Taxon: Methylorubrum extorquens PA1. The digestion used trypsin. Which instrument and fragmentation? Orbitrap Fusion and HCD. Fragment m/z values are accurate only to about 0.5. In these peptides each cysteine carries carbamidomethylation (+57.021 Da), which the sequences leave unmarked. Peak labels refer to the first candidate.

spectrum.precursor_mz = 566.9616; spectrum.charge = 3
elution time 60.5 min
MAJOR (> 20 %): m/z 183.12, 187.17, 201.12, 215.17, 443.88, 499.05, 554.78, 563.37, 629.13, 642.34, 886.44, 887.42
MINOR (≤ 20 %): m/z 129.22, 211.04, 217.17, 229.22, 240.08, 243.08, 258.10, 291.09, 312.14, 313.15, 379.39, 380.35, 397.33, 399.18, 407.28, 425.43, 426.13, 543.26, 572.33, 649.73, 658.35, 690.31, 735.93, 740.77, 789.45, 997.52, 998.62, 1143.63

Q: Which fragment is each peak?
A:
291.09 → y3 +GSK
543.26 → y5 +HD
642.34 → y6 +V
789.45 → y7 +F
886.44 → y8 +P
443.88 → y8^2
1143.63 → y10 +EQ
572.33 → y10^2
629.13 → y11^2 +L
735.93 → y13^2 +TL
229.22 → b2 +EV
407.28 → b7^2
129.22 → y1-H2O
217.17 → y2-NH3
997.52 → y9-NH3
499.05 → y9-H2O^2
563.37 → y10-H2O^2
211.04 → b2-H2O
312.14 → b3-H2O
201.12 → a2
887.42 → y8 M+1
998.62 → y9-NH3 M+1

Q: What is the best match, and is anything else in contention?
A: EVTLLEQPFVHDGSK
Confidence: 0.99

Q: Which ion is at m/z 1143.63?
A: The annotation at m/z 1143.63 is y10, which stands for the last 10 residues (EQPFVHDGSK), charge 1+.

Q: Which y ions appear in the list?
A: y3, y5, y6, y7, y8, y10, y11 and y13.